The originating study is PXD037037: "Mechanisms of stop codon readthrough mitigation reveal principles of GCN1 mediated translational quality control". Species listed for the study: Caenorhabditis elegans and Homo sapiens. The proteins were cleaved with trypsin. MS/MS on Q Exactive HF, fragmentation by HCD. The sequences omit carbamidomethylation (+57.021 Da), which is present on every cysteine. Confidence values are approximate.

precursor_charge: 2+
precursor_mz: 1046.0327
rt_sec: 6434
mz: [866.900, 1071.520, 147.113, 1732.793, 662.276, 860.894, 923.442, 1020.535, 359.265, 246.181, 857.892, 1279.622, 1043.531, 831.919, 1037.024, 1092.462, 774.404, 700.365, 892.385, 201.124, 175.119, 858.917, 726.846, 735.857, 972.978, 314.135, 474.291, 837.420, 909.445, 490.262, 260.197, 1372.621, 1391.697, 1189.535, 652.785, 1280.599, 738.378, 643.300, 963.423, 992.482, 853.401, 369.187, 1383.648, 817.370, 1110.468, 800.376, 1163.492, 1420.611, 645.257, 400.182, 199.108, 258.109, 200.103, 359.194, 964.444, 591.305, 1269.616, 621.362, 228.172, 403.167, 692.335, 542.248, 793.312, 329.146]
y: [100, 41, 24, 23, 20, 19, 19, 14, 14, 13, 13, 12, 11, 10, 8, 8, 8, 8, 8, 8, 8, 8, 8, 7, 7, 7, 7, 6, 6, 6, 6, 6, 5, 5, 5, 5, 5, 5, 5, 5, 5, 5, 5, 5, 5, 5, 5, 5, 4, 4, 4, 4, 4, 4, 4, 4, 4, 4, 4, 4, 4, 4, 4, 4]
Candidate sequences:
1. VTIDDRHSFPTNSFDIVK | almost certain
Chemical formula: C93H143N25O30; Intensity explained: 66%; Cleavages seen: 13 of 17; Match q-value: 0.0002; Protein's organism: Caenorhabditis elegans; Order not shown by the fragments: V1-T2, I3-D4, S8-F9, P10-T11
Interpreted peaks: 147.11 (y1+) | 246.18 (y2+) | 359.27 (y3+) | 474.29 (y4+) | 621.36 (y5+) | 1020.54 (y9+) | 1391.70 (y12+) | 774.40 (y13++) | 831.92 (y14++) | 201.12 (b2+) | 700.37 (b6+) | 837.42 (b7+) | 1071.52 (b9+) | 1269.62 (b11+) | 692.34 (b12++) | 735.86 (b13++) | 1732.79 (b15+) | 866.90 (b15++) | 923.44 (b16++) | 972.98 (b17++) | 228.17 (y2-H2O+) | 726.85 (b13-H2O++) | 800.38 (b14-H2O++) | 857.89 (b15-H2O++) | 1043.53 (a9+) | 1037.02 (p-H2O++) | 199.11 (int(PT)) | 400.18 (int(PTNS)) | 662.28 (int(PTNSFD))